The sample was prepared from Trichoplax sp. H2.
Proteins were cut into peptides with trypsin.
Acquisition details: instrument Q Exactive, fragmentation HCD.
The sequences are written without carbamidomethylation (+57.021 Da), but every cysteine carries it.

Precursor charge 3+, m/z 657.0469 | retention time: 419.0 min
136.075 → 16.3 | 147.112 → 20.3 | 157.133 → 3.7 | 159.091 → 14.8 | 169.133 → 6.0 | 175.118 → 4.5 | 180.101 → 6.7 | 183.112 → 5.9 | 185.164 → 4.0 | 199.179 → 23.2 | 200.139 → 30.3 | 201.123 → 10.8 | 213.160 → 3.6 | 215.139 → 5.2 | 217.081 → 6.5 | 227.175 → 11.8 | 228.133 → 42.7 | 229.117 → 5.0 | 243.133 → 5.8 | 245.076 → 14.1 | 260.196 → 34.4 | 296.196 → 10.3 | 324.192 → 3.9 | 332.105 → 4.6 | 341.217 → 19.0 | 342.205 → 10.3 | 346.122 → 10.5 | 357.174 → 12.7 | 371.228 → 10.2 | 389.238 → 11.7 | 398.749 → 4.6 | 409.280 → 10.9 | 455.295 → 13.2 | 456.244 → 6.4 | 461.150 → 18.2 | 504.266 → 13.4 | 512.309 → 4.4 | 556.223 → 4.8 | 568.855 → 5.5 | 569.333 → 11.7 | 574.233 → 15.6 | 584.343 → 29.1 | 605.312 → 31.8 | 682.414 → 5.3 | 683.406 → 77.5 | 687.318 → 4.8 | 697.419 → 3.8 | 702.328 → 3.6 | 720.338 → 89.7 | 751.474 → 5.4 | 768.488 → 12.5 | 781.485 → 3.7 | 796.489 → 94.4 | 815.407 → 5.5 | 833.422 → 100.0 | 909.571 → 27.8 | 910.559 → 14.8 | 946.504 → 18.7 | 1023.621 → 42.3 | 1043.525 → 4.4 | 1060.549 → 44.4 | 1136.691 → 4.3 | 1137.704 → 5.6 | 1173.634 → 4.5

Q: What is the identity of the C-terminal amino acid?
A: The residue is lysine (K).

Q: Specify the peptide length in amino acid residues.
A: It contains 18 residues.

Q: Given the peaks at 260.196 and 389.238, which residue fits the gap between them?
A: The interval measures 129.042 and matches glutamate (E), residue mass 129.043.

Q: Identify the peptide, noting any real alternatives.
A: KVGGLEVLINLLDTDEIK (confidence 99%)

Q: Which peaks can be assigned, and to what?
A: 147.112 is y1, 185.164 is int VL-CO, 199.179 is int LI-CO, 200.139 is int IN-CO, 201.123 is int EV-CO, 213.160 is int VL, 215.139 is int LE-CO, 217.081 is int DT, 227.175 is int LI, 228.133 is int IN, 229.117 is int EV, 243.133 is int LE, 245.076 is int DE, 260.196 is y2, 332.105 is int DTD, 341.217 is int LIN, 342.205 is b7^2, 346.122 is int TDE, 357.174 is int GGLE, 371.228 is y3-H2O, 389.238 is y3, 398.749 is b8^2, 455.295 is b5, 456.244 is int NLLD, 461.150 is int DTDE, 504.266 is y4, 512.309 is b10^2, 568.855 is b11^2, 584.343 is b6, 605.312 is y5, 683.406 is b7, 702.328 is y6-H2O, 720.338 is y6, 796.489 is b8, 815.407 is y7-H2O, 833.422 is y7, 909.571 is b9, 946.504 is y8, 1023.621 is b10, 1043.525 is y9-NH3, 1060.549 is y9, 1136.691 is b11, 1137.704 is b11 iso1, 1173.634 is y10

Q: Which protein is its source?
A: Armadillo repeat-containing protein 4 (TRIADDRAFT_63243, B3RRF6, Trichoplax adhaerens), residues 452 to 469.

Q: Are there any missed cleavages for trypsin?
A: The chain stayed uncut after K1, which makes 1.

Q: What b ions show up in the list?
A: b5, b6, b7, b8, b9, b10 and b11.

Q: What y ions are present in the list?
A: y1, y2, y3, y4, y5, y6, y7, y8, y9 and y10.